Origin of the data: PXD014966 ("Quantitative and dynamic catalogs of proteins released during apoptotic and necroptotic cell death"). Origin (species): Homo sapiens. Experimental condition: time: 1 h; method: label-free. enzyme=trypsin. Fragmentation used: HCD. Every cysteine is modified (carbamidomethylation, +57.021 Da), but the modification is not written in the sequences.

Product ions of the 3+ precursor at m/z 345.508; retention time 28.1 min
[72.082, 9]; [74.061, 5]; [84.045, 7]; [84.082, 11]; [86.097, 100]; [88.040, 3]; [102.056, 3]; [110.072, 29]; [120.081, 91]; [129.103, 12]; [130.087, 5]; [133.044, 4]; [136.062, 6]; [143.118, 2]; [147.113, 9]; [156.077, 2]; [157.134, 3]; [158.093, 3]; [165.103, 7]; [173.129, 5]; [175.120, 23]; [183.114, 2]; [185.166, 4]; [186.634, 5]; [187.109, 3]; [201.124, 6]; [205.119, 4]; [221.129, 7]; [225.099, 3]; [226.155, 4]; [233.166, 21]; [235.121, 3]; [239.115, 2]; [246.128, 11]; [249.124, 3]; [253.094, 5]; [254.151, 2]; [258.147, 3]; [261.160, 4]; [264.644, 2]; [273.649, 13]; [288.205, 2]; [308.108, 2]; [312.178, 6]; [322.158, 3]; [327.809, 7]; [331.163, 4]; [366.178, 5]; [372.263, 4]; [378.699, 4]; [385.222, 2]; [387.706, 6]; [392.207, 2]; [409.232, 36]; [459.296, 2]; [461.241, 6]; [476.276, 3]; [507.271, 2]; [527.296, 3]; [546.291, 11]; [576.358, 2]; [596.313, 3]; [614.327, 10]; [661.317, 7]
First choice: FCLSAAHTK (95%)
Elemental formula: C45H71N13O13S; Calculated mass: 1033.5015 Da; Matched intensity: 52%; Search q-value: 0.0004; Source protein: Serine palmitoyltransferase 2 (SPTLC2, O15270); Taxon: Homo sapiens; Stretches of unproven order: F1-C2, H7-T8
Matched peaks: y1 = 147.11, y1++ = 74.06, y3 = 385.22, y5 = 527.30, y6 = 614.33, b2 = 308.11, y1-H2O = 129.10, y1-NH3 = 130.09, y6-H2O = 596.31, int. LS-CO = 173.13, int. LS-H2O = 183.11, int. LS = 201.12, int. HT = 239.12, K-NH3 immonium = 84.08, L/I immonium = 86.10, H immonium = 110.07, F immonium = 120.08, C(cam) immonium = 133.04